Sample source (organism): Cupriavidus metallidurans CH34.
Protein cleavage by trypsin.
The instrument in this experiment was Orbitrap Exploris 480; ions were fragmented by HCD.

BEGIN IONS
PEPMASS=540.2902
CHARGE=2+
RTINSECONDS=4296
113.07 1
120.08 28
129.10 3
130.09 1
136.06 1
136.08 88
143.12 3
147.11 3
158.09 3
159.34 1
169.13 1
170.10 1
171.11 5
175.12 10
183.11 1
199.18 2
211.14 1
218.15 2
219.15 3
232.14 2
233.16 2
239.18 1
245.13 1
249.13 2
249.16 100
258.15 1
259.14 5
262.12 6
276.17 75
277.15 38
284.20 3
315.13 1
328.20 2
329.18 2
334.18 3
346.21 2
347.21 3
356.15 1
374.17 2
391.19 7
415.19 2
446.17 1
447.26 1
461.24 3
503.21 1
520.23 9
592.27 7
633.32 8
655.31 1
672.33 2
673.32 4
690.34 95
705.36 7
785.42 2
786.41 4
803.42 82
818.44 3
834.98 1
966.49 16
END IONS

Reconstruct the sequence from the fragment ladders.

With a charge of 2+, the precursor at m/z 540.2902 amounts to 1078.566 Da as a neutral molecule.

In the y series, reading runs from the C-terminus and begins at water plus a proton (19.018):
y1 175.12: +156.10 = R
y2 276.17: +101.05 = T
y3 391.19: +115.02 = D
y4 520.23: +129.04 = E
y5 633.32: +113.09 = L/I
y6 690.34: +57.02 = G
y7 803.42: +113.08 = L/I
y8 966.49: +163.07 = Y
Remainder from the last y ion to MH+: 113.08 = L/I

For the b series, read from the N-terminus and start from a proton (1.007):
b2 277.15: +276.14 = perhaps L/I + Y (order unknown)
b4 447.26: +170.11 = perhaps A + V, or G + L/I (order unknown)

LYIGLEDTR is the matched peptide, and its calculated mass is 1078.566 Da. Telling L from I takes more than these masses.

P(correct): 0.99
Ion assignments:
175.12,y1
276.17,y2
391.19,y3
520.23,y4
633.32,y5
690.34,y6
803.42,y7
966.49,y8
277.15,b2
447.26,b4
158.09,y1-NH3
258.15,y2-H2O
374.17,y3-NH3
503.21,y4-NH3
672.33,y6-H2O
673.32,y6-NH3
785.42,y7-H2O
259.14,b2-H2O
786.41,b7-H2O
249.16,a2
143.12,int IG-CO
171.11,int IG
284.20,int IGL
334.18,int YIG
136.08,imm. Y